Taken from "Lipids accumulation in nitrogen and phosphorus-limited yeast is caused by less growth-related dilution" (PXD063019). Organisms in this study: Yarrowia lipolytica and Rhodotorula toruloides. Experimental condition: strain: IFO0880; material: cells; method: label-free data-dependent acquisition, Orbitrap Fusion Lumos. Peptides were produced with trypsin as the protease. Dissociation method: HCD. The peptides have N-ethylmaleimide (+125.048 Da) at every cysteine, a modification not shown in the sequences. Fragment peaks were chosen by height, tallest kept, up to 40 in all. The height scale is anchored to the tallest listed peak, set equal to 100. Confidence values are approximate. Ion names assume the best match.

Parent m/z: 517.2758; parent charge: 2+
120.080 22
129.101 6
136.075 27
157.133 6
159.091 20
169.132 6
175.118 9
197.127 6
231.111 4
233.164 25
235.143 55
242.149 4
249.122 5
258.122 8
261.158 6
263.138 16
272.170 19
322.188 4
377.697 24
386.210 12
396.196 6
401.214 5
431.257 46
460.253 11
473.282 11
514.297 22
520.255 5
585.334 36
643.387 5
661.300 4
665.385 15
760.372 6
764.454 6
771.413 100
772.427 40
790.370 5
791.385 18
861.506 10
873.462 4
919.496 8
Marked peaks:
- 136.075: immonium Y
- 159.091: immonium W
- 175.118: y1
- 235.143: a2
- 258.122: WA internal
- 263.138: b2
- 272.170: y2
- 377.697: y6-NH3(2+)
- 386.210: y6(2+)
- 401.214: y3
- 514.297: y4
- 520.255: b4
- 585.334: y5
- 771.413: y6
Best hit: YVWAIEPR (99%)
Theoretical neutral mass: 1032.5393 Da; Precursor error: -2.1 ppm; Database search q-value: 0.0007; Precursor neutral mass: 1032.537 Da; Stretches of unproven order: Y1-V2